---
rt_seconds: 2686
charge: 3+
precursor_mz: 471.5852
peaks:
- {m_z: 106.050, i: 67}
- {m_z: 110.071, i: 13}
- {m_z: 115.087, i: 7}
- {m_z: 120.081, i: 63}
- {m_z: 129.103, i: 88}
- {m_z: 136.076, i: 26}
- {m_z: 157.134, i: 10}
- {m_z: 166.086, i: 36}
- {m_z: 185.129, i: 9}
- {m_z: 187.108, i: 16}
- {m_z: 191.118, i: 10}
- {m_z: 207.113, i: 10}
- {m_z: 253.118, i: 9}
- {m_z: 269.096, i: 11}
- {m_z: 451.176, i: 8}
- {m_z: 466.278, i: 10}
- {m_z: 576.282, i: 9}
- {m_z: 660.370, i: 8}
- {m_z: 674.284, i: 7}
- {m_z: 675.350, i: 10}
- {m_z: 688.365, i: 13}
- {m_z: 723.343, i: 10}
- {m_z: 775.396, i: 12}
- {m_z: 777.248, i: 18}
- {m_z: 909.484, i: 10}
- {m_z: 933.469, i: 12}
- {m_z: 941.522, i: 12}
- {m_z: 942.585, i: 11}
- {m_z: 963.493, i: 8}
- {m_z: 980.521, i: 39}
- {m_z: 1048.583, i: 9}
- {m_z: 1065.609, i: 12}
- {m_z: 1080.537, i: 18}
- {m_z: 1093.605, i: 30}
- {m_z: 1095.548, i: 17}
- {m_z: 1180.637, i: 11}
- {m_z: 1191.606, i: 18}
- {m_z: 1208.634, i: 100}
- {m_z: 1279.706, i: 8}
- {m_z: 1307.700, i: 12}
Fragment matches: 106.050: y1; 909.484: b7; 980.521: b8; 1093.605: b9; 1208.634: b10; 1307.700: b11; 187.108: y2-H2O; 963.493: b8-NH3; 1191.606: b10-NH3; 1065.609: a9; 1180.637: a10; 1279.706: a11; 157.134: int. AL-CO; 185.129: int. AL; 120.081: imm(F)
Top hit: KFKDKDFALDVS
Estimated probability: 0.90
Not ruled out: nothing close
Chemical formula: C65H101N15O20
Share of listed intensity explained: 51%
Backbone bonds with an ion: 5 of 11
Organism: Homo sapiens
Order not fixed by the main ion series: K1-F7

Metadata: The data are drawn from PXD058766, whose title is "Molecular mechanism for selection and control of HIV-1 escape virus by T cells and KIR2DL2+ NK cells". The study covers Homo sapiens and Human immunodeficiency virus 1. Recorded for this sample: strain: CD4.221-C*12:02; material: B lymphoblastoid cells; treatment: HIV-1 NL4-3 PolV472A infection; genotype: virus Pol V472A mutant; time: 3 days post infection; extract: HLA class I peptides (W6/32 immunoprecipitation); fraction: even fraction pool. Data were acquired on peptides that had not been treated with a protease. The measurements were made on Q Exactive HF.